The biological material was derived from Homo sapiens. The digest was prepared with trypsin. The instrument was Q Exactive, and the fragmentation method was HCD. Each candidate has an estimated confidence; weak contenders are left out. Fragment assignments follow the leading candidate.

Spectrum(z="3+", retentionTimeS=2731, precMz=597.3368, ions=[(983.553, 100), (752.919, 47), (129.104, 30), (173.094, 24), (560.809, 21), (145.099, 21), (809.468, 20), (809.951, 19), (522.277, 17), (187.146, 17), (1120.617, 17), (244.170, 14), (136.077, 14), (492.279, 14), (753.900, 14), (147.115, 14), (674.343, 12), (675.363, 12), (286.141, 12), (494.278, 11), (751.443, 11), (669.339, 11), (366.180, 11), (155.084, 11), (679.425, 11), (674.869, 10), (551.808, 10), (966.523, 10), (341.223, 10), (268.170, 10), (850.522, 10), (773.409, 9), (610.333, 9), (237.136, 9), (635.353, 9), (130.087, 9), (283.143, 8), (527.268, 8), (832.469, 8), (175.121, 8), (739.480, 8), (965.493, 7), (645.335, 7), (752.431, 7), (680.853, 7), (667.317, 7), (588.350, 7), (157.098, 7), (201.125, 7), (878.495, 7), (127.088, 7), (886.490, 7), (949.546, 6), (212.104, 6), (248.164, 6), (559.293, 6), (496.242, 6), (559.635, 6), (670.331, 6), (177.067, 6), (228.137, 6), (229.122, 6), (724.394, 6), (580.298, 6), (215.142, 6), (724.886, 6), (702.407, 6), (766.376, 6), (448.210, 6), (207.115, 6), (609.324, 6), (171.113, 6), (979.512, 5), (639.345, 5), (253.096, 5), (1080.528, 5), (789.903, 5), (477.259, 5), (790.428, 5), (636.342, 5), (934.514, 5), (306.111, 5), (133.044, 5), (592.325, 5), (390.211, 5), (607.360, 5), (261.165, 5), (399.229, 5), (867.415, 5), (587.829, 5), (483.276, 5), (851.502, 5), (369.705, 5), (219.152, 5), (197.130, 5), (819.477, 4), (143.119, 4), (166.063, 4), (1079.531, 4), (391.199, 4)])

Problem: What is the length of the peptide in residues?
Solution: 16 amino acid residues.

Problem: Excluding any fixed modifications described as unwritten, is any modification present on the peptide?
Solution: None to report.

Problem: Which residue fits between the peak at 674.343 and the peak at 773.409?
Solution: That is a gap of 99.066, so it matches valine (V) (residue mass 99.068).

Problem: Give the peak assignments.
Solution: 145.099 -> a(2); 155.084 -> b(2)-H2O; 173.094 -> b(2); 175.121 -> y(1); 268.170 -> b(3)-H2O; 286.141 -> GVE internal; 366.180 -> EVH internal; 390.211 -> y(3); 399.229 -> LGVE internal; 483.276 -> y(8)-H2O^2; 492.279 -> y(8)^2; 527.268 -> y(4); 551.808 -> y(9)-H2O^2; 560.809 -> y(9)^2; 610.333 -> y(10)^2; 674.343 -> y(5); 674.869 -> y(11)^2; 724.394 -> y(12)^2; 752.919 -> y(13)^2; 773.409 -> y(6); 809.468 -> y(14)^2; 886.490 -> y(7); 966.523 -> y(8)-NH3; 983.553 -> y(8); 1120.617 -> y(9)

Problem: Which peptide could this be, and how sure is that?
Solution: ATLGVEVHPLVFHTNR
Estimated confidence: firm, 99%
Next best: none

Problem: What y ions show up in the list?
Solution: y1, y3, y4, y5, y6, y7, y8, y9, y10, y11, y12, y13 and y14.

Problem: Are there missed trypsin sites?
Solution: No missed cleavages.

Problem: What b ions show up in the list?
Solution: b2.